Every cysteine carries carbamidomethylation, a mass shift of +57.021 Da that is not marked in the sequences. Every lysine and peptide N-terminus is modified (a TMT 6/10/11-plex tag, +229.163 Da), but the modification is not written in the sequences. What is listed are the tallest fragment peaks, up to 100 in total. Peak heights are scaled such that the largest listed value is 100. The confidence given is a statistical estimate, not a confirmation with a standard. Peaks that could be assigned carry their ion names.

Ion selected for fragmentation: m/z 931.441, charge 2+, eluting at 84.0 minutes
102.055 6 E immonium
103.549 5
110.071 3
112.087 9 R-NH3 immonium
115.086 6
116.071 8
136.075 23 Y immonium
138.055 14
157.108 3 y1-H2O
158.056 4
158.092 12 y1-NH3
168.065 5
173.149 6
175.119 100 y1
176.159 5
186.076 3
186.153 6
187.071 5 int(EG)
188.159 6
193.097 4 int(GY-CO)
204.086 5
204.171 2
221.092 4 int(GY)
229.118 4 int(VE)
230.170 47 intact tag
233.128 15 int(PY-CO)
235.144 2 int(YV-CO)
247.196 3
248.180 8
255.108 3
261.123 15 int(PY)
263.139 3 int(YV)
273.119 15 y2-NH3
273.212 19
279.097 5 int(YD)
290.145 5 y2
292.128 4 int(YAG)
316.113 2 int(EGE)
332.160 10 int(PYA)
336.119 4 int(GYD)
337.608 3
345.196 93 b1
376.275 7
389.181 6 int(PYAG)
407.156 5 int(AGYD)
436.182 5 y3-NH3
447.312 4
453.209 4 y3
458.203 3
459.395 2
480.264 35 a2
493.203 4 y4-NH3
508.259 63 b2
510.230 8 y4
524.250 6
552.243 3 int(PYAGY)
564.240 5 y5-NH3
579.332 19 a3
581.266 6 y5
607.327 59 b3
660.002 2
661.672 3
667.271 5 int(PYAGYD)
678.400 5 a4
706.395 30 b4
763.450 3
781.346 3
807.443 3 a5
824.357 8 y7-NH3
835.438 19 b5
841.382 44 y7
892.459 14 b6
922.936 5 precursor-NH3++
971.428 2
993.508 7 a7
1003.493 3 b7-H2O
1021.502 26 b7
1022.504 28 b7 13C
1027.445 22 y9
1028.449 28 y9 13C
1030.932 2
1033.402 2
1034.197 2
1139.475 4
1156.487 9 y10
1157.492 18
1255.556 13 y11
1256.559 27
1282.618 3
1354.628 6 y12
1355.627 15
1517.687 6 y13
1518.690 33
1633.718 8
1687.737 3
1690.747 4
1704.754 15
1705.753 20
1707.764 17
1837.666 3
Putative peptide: DYVVEGEPYAGYDR (confidence 99%)
Modified residues: only the fixed ones
Molecular formula: C81[13C]4H121N18[15N]O28
Monoisotopic mass: 1860.8733 Da
Backbone bonds with an ion: 12 of 13
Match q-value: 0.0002
Protein: Glycosaminoglycan xylosylkinase (Fam20b, Q8VCS3)
Protein's organism: Mus musculus
Precursor neutral mass: 1860.867 Da

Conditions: The sample comes from Mus musculus. Sample details: material: primary lung fibroblasts; tmt channels: control, hypoosmotic, hyperosmotic, low temperature, high temperature (duplicates) mixed in one run. The protease here was trypsin. The peptide ions were fragmented by HCD; the mass spectrometer was Q Exactive.